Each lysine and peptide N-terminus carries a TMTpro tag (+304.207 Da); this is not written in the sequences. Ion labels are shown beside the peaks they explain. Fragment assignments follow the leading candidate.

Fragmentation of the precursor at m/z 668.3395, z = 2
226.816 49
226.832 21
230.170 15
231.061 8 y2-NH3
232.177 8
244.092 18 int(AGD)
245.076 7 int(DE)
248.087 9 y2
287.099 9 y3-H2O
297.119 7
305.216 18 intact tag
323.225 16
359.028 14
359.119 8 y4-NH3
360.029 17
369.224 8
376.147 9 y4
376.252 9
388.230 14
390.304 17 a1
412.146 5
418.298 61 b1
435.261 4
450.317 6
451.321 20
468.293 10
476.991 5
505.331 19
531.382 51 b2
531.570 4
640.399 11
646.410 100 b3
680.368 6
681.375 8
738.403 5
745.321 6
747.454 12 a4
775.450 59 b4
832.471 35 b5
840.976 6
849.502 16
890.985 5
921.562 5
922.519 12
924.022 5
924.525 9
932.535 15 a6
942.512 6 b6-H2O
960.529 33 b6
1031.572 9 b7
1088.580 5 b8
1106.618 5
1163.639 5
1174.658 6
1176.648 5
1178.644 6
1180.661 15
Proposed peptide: LLDEGQAGDN - 0.99
Modified residues: only the fixed ones | Precursor error: +0.4 ppm | Explained intensity: 56% | Protein: Elongation factor Tu (tuf, Q6MJ00) | Protein's organism: Bdellovibrio bacteriovorus | Neutral mass: 1334.664 Da | Specificity: one end was not made by the enzyme

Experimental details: Digest: trypsin. These spectra were measured on Orbitrap Fusion Lumos.